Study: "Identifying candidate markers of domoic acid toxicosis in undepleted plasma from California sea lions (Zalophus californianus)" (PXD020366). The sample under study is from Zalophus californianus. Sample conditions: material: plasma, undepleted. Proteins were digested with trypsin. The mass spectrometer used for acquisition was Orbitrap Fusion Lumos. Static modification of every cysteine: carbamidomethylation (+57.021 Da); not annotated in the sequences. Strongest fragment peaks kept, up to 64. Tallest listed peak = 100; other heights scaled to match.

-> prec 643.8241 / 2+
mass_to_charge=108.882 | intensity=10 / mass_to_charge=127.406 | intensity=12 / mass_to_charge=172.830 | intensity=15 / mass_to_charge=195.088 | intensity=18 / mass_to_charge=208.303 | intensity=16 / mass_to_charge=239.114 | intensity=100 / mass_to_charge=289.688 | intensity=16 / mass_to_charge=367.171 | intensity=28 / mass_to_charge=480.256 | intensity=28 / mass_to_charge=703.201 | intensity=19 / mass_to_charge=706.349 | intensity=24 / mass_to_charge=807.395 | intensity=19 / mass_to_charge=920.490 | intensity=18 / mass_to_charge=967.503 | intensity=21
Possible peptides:
- THQLTPEVM[Oxidation]SK, 98%
Calculated monoisotopic mass: 1285.6336 Da; Precursor error: +0.0 ppm; Protein's organism: Zalophus californianus; Residues the ladder does not order: T1-H2, P6-E7, V8-K11
Fragment annotation: 239.114 b2, 480.256 b4, 367.171 b3, 706.349 y6, 807.395 b7, 920.490 y8